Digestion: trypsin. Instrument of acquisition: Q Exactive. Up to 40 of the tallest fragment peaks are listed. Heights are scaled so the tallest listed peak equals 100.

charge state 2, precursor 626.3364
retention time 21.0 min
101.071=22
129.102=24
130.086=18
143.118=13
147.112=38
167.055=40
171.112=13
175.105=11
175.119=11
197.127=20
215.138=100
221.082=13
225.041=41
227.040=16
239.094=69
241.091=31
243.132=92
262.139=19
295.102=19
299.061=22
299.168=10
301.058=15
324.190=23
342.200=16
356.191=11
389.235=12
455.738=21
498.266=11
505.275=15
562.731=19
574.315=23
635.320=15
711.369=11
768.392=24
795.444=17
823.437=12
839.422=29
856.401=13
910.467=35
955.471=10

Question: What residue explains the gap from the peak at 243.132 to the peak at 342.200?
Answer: Difference 99.068, in line with valine (V) (residue mass 99.068).

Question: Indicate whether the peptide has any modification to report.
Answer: No reportable modification.

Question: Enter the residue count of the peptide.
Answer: It contains 13 residues.

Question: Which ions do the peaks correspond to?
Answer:
| m/z | ion |
|---|---|
| 147.112 | y1 |
| 389.235 | y3 |
| 574.315 | y6 |
| 711.369 | y7 |
| 356.191 | y7^2 |
| 768.392 | y8 |
| 839.422 | y9 |
| 910.467 | y10 |
| 455.738 | y10^2 |
| 505.275 | y11^2 |
| 243.132 | b2 |
| 342.200 | b3 |
| 129.102 | y1-H2O |
| 130.086 | y1-NH3 |
| 324.190 | b3-H2O |
| 215.138 | a2 |
| 143.118 | internal VA-CO |
| 171.112 | internal VA |
| 299.168 | internal VAAG |

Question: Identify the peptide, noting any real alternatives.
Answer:
* ELVAAGHGGALEK, 99%

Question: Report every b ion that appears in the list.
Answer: b2 and b3.